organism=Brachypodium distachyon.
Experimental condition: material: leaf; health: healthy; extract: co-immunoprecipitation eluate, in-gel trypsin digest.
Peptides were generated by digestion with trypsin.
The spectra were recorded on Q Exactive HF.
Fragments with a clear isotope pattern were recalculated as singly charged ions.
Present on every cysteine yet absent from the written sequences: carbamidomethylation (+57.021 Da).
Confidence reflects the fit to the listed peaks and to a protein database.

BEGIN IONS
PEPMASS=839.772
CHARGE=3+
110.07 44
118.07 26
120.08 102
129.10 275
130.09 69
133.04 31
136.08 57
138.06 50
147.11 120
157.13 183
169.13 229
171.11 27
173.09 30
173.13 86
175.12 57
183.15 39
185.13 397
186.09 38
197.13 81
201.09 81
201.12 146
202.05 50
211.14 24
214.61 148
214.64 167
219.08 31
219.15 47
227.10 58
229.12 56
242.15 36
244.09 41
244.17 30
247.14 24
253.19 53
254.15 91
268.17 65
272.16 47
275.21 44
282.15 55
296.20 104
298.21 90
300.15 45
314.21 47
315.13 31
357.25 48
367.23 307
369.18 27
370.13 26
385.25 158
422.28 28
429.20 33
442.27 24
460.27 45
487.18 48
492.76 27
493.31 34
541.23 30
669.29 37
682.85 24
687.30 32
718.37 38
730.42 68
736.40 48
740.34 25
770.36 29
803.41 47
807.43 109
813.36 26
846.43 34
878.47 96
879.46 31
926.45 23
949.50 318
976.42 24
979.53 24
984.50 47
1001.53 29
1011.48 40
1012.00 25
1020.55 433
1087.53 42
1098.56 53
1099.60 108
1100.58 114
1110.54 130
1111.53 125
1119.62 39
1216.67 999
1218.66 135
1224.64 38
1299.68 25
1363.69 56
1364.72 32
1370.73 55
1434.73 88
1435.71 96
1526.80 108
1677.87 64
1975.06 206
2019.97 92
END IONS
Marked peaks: 147.11: y1 +K, 275.21: y2 +K, 422.28: y3 +F, 493.31: y4 +A, 736.40: y6 +NE, 807.43: y7 +A, 878.47: y8 +A, 949.50: y9 +A, 1020.55: y10 +A, 1119.62: y11 +V, 1216.67: y12 +P, 1363.69: y13 +M[Oxidation], 1434.73: y14 +A, 2019.97: y20, 1110.54: y22²⁺ +SL, 185.13: b2 +LA, 298.21: b3 +L, 385.25: b4 +S, 984.50: b10, 129.10: y1-H2O, 130.09: y1-NH3, 367.23: b4-H2O, 157.13: a2, 357.25: a4, 169.13: int PV-CO, 171.11: int LG, 173.09: int EA-CO, 173.13: int LS-CO, 186.09: int NA, 197.13: int PV, 201.09: int EA, 201.12: int LS, 219.08: int AM[Oxidation], 242.15: int AVA, 244.09: int EN, 254.15: int ALS-H2O, 268.17: int PVA, 272.16: int ALS, 296.20: int LSL-H2O, 314.21: int LSL, 315.13: int ENA, 120.08: imm F
Likeliest peptide: LALSLGDENAVAM[Oxidation]PVAAAANEAFKK
Confidence: 0.99
Lower-ranked matches: -
PTMs: oxidation on M13
Monoisotopic mass: 2516.2945 Da
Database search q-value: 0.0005
Species: Brachypodium distachyon
Observed mass: 2516.294 Da
Stretches of unproven order: L1-A2, G6-A10, N20-E21